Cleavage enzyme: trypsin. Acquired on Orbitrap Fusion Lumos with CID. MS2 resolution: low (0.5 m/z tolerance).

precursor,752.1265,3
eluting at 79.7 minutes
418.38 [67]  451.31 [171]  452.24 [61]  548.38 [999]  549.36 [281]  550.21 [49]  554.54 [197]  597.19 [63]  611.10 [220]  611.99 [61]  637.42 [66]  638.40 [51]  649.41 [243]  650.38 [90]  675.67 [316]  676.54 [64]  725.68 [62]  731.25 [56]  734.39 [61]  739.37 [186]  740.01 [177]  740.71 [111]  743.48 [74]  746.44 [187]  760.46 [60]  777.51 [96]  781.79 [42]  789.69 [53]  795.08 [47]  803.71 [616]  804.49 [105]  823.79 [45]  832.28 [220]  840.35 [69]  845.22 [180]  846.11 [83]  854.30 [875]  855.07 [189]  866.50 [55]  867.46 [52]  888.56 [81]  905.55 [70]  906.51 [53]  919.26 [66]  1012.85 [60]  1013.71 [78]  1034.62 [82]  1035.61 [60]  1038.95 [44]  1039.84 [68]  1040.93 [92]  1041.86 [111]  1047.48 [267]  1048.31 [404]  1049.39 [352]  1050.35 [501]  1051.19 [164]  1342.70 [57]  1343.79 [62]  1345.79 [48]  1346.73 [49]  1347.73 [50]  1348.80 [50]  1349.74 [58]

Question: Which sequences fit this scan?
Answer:
1. [TMTpro]-LK[TMTpro]QEIEQQTPK[TMTpro]	near certain

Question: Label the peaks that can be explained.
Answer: b1 = 418.38, y1 = 451.31, y1 isotope = 452.24, y2 = 548.38, y2 isotope = 549.36, b4++ = 554.54, b5++ = 611.10, y3 = 649.41, y3 isotope = 650.38, b6++ = 675.67, b7++ = 739.37, precursor-H2O+++ = 746.44, y4-NH3 = 760.46, y4 = 777.51, b8++ = 803.71, b9-H2O++ = 845.22, b9++ = 854.30, y5-NH3 = 888.56, y5 = 905.55, y5 isotope = 906.51, y10++ = 919.26, y6 = 1034.62, y6 isotope = 1035.61, b6 = 1349.74

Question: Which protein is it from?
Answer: Dystonin (Dst, A0A8I5ZQD4), residues 4875 to 4885; it is shared, with other genes numbering 1.

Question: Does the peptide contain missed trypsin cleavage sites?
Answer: n = 1; after K2.

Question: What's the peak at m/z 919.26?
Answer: At m/z 919.26 the ion is y10++, which denotes the last 10 residues (KQEIEQQTPK), charge 2+.